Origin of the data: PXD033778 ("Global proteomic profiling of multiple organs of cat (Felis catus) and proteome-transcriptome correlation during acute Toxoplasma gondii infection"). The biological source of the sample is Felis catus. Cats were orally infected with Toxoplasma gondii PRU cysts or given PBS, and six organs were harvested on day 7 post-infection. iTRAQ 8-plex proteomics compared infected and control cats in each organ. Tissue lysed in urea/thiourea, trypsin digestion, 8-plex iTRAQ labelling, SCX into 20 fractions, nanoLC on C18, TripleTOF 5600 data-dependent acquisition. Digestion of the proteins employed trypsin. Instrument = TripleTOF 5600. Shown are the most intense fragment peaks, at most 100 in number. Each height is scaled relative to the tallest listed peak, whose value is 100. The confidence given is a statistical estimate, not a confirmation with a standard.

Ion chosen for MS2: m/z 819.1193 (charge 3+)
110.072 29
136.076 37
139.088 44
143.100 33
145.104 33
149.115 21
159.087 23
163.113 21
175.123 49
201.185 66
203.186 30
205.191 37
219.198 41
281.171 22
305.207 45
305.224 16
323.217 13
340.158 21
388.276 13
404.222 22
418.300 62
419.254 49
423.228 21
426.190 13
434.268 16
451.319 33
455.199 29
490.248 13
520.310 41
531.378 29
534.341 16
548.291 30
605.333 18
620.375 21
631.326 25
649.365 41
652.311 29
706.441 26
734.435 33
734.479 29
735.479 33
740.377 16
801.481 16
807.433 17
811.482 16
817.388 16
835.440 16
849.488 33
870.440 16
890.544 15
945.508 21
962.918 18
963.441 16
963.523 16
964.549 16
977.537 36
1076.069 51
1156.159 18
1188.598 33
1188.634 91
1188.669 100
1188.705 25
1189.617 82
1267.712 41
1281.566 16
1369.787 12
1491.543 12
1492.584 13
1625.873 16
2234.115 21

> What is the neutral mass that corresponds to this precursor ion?
First m/z − 1.00728, then × 3: 2454.336 Da.

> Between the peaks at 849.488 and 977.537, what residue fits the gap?
Here the gap is 128.049, a match for glutamine (Q) with its residue mass of 128.059.

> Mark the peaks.
404.22: y(3)-NH3; 419.25: b(1); 520.31: a(2); 534.34: y(4); 548.29: b(2); 631.33: b(3)-H2O; 807.43: a(4); 835.44: b(4); 849.49: y(7); 977.54: y(8); 1188.63: y(10); 1267.71: b(5)

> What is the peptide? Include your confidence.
{"[+304.2054]-NETWK[+304.2054]PNQDLSLFVR": "99%"}

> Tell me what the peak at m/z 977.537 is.
m/z 977.537 is assigned as y(8), that is, the last 8 residues (QDLSLFVR), charge 1+.